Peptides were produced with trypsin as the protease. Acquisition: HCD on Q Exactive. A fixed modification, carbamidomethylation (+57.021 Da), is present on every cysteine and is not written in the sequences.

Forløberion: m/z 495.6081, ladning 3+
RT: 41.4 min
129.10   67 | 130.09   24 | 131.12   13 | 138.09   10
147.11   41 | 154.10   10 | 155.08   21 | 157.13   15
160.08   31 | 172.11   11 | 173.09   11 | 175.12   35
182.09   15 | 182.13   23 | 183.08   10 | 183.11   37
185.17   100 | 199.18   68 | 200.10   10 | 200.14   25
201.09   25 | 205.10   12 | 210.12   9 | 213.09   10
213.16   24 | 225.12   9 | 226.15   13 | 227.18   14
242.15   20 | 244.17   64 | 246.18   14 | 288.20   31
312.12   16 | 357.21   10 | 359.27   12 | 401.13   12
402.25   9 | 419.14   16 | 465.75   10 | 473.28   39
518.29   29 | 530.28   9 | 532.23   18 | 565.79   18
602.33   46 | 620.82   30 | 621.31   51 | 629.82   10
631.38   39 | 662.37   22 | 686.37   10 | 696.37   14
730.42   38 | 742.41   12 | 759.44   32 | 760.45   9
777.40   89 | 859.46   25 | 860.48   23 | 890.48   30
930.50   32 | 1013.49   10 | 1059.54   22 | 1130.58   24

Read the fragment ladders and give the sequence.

In neutral form, the 3+ precursor at m/z 495.6081 has a mass of 1483.802 Da.

Beginning at water plus a proton (19.018), read the y ions from the C-terminus:
y1 175.12: +156.10 = R
y2 288.20: +113.08 = L/I
y3 402.25: +114.05 = N
y4 473.28: +71.03 = A
y5 602.33: +129.05 = E
y6 730.42: +128.09 = K
y7 859.46: +129.04 = E
y8 930.50: +71.04 = A
y9 1059.54: +129.04 = E
y10 1130.58: +71.04 = A
Beyond the last y ion, up to the whole peptide (MH+): 354.23 = an unread stretch

Result: <gap 354.23>AEAEKEANLR, incomplete where a mass is shown. Leu and Ile weigh the same, so both are written L.

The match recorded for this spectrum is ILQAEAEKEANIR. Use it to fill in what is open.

Gap 354.23 -> ILQ (354.227)
Peptide mass: 1483.799 Da (calculated).

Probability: 0.99
Peaks accounted for: 199.18 -> a(2), 621.31 -> y(11)-NH3++, 602.33 -> y(5), 473.28 -> y(4), 730.42 -> y(6), 175.12 -> y(1), 930.50 -> y(8), 288.20 -> y(2), 620.82 -> y(11)-H2O++, 859.46 -> y(7), 1130.58 -> y(10), 1059.54 -> y(9), 565.79 -> y(10)++, 227.18 -> b(2), 686.37 -> y(12)++, 629.82 -> y(11)++, 465.75 -> y(8)++, 402.25 -> y(3), 530.28 -> y(9)++